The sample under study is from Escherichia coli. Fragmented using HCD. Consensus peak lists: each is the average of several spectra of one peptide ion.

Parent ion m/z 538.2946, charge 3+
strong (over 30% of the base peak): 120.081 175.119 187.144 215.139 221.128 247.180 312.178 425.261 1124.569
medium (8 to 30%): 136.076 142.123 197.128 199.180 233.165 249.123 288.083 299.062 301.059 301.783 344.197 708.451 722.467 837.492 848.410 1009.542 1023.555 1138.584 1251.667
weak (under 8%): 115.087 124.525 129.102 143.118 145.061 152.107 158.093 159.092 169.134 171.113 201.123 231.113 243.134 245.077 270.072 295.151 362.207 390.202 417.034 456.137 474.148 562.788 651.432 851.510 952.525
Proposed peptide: ITFI[+14.0157]DGDEGILLHR
Confidence: 99%
Monoisotopic mass: 1611.8621 Da
Share of listed intensity explained: 68%
From protein: Citrate synthase (gltA, P0ABH7)
Protein positions: 57-70
Protein's organism: Escherichia coli
Fragment ions: 120.08 F immonium | 187.14 a2 | 221.13 internal TF-CO | 1124.57 y10 | 175.12 y1 | 425.26 y3 | 215.14 b2 | 312.18 y2 | 249.12 internal TF | 708.45 y6 | 197.13 b2-H2O | 1009.54 y9 | 837.49 y7 | 344.20 b3-H2O | 288.08 internal DGD | 1251.67 y11 | 295.15 y2-NH3 | 952.53 y8 | 651.43 y5 | 243.13 internal I[+14.0157]D | 245.08 internal DE | 143.12 internal GI-CO | 390.20 internal FI[+14.0157]D | 158.09 y1-NH3 | 562.79 y10^2 | 231.11 internal TF-H2O | 362.21 b3 | 171.11 internal GI